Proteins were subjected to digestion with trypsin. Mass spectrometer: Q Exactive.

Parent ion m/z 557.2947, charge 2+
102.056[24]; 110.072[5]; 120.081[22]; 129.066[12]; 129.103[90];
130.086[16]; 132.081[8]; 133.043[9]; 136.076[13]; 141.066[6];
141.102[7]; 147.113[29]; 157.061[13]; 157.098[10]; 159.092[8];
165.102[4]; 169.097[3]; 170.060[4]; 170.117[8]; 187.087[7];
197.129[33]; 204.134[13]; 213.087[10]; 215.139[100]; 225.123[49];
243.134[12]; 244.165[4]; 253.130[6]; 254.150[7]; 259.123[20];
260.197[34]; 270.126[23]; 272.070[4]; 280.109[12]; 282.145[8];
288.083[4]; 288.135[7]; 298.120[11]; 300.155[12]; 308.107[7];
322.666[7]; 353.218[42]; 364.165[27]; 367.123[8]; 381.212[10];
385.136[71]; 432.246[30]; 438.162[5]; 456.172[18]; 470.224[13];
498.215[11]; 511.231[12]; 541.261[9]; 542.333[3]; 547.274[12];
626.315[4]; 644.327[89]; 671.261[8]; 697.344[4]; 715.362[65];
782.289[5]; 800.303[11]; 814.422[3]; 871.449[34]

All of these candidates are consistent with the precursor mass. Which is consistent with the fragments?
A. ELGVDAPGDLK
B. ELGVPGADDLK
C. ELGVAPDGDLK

C - ELGVAPDGDLK. The matched b and y ions number 8 for A, 7 for B and 10 for C.

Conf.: 0.99
Fragment ions: 102.056 is a1+, 129.103 is y1-H2O+, 130.086 is y1-NH3+, 141.102 is internal AP-CO, 147.113 is y1+, 157.098 is internal GV, 169.097 is internal AP, 213.087 is internal PD, 215.139 is a2+, 225.123 is b2-H2O+, 243.134 is b2+, 260.197 is y2+, 282.145 is b3-H2O+, 288.083 is internal DGD, 300.155 is b3+, 322.666 is y6++, 381.212 is b4-H2O+, 385.136 is internal PDGD, 432.246 is y4+, 547.274 is y5+, 626.315 is y6-H2O+, 644.327 is y6+, 715.362 is y7+, 871.449 is y9+
Looks chimeric with: EWEC[Carbamidomethyl]FC[Carbamidomethyl]GK/2 at m/z 558.22, with 204.134 is y2+, 364.165 is y3+, 511.231 is y4+, 671.261 is y5+, 800.303 is y6+